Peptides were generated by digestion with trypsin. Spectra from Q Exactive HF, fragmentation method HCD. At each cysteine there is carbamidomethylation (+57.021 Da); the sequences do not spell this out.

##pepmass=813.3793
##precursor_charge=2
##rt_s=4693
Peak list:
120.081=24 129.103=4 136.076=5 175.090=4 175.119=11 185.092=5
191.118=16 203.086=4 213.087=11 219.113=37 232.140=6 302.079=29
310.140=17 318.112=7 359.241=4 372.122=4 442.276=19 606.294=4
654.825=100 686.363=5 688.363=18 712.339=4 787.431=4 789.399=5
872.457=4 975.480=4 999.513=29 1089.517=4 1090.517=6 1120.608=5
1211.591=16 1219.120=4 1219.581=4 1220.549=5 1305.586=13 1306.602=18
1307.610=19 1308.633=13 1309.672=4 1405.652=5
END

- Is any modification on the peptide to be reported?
  No modifications to list.

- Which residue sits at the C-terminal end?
  That is arginine (R).

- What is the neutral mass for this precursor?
  1624.744 Da, from (m/z − 1.00728) × 2.

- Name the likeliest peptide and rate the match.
  AMDPPDPDVVDDALR - 99%

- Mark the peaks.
  175.119: y1
359.241: y3
688.363: y6
787.431: y7
999.513: y9
1211.591: y11
606.294: y11++
1308.633: y12
654.825: y12++
712.339: y13++
203.086: b2
318.112: b3
1405.652: y13-H2O
175.090: a2
185.092: DP-CO internal
213.087: DP internal
310.140: DPP internal

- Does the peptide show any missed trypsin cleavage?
  None.

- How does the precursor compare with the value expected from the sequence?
  The m/z calculates to 813.3774, so the error is +2.3 ppm.